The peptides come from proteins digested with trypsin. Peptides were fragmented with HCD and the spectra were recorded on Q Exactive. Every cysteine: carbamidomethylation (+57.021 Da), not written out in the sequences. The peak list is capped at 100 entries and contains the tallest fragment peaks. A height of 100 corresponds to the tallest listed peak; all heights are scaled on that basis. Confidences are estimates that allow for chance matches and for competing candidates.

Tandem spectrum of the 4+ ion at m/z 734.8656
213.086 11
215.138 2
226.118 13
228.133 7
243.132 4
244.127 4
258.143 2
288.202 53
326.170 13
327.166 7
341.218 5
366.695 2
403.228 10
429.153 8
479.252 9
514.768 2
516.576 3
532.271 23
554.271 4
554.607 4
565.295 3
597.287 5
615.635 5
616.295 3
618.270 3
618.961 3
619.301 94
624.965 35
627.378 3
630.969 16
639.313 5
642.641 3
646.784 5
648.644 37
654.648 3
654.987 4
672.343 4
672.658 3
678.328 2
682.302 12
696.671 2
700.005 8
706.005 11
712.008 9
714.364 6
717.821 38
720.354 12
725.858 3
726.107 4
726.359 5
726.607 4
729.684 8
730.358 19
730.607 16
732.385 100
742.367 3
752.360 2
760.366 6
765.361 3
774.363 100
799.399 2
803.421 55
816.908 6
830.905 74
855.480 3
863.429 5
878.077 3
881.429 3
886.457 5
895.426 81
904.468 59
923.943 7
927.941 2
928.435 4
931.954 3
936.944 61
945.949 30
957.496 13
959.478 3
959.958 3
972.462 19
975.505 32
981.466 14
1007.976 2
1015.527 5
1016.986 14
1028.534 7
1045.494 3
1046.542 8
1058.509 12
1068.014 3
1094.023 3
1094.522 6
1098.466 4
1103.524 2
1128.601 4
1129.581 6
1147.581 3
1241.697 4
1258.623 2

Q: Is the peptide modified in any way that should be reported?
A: Modified: yes (oxidation on M1).

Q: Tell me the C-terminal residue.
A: Arginine, i.e. R.

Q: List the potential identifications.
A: M[Oxidation]GSHPSLATAEHGAALLETAATALSEDLR
Confidence in the match: firm, 99%
Other candidates: none in contention

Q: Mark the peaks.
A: internal LE-CO (215.138), internal ATA-H2O (226.118), internal LE (243.132), internal ATA (244.127), y(2) (288.202), y(6)++ (366.695), y(3) (403.228), b(4) (429.153), y(9)-H2O++ (479.252), y(10)-H2O++ (514.768), b(16)+++ (516.576), y(4) (532.271), b(17)+++ (554.271), b(17)+++ isotope (554.607), y(11)-H2O++ (565.295), b(18)+++ (597.287), b(12)++ (618.270), y(5) (619.301), b(19)+++ (630.969), b(13)++ (646.784), b(20)+++ (654.648), b(20)+++ isotope (654.987), b(21)+++ (678.328), b(14)++ (682.302), b(22)+++ (712.008), b(15)++ (717.821), p-H2O++++ (730.358), p-NH3++++ (730.607), y(6) (732.385), b(16)-H2O++ (765.361), b(16)++ (774.363), y(7) (803.421), b(17)++ (830.905), y(8)-H2O (886.457), b(18)++ (895.426), y(8) (904.468), b(19)-H2O++ (936.944), b(19)++ (945.949), y(9)-H2O (957.496), b(20)-H2O++ (972.462), y(9) (975.505), b(20)++ (981.466), b(21)-H2O++ (1007.976), b(21)++ (1016.986), y(10)-H2O (1028.534), y(10) (1046.542), b(22)-H2O++ (1058.509), b(23)-H2O++ (1094.023), b(23)-H2O++ isotope (1094.522), y(11)-H2O (1129.581), y(11) (1147.581), y(12)-H2O (1258.623)

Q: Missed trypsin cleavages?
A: None were missed.

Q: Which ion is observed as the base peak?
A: m/z 732.385 represents y(6), namely the last 6 residues (LSEDLR), charge 1+.

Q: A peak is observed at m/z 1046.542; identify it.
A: The peak at m/z 1046.542 is assigned to y(10), which represents the last 10 residues (AATALSEDLR), charge 1+.

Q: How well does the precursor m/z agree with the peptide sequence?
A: Referenced to the computed m/z of 734.8659, the error is -0.4 ppm.